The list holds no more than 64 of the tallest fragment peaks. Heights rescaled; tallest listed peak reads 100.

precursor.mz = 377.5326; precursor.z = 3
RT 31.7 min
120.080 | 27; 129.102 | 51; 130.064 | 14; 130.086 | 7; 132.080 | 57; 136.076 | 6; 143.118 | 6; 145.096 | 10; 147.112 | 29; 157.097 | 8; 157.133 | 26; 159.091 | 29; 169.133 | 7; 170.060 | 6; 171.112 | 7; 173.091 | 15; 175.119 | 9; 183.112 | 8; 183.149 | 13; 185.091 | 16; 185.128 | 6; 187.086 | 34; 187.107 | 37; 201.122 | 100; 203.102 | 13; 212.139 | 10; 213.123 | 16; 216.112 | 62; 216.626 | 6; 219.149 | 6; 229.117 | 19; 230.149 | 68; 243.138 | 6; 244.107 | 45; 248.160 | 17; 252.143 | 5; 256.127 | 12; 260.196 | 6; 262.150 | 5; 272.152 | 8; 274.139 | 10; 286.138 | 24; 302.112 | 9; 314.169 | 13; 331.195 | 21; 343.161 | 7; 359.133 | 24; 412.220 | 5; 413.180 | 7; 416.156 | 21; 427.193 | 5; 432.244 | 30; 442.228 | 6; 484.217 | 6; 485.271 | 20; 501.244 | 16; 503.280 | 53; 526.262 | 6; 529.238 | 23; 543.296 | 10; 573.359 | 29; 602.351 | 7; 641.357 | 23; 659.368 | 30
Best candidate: K(+58.01)PGMGVADVAK
How sure: more likely than not
Runners-up: -
What each peak is: {"y1": 147.112, "y4": 432.244, "y4++": 216.626, "y5": 503.280, "y5++": 252.143, "y6": 602.351, "y7": 659.368, "b5": 529.238, "y1-H2O": 129.102, "y1-NH3": 130.086, "y2-NH3": 201.122, "y5-H2O": 485.271, "y5-H2O++": 243.138, "y7-H2O": 641.357, "a5": 501.244, "int(VAD)": 286.138, "int(GVAD)": 343.161}

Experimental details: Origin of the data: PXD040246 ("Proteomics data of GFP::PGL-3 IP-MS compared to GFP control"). The material is from Caenorhabditis elegans. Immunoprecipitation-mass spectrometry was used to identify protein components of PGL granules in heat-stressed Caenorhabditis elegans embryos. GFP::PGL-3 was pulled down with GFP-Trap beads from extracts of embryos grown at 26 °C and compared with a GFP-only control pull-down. Conditions of this sample: material: embryos; treatment: heat stress (26 °C); extract: GFP-Trap immunoprecipitation. Cleaved with trypsin. Instrument: Orbitrap Exploris 480, HCD.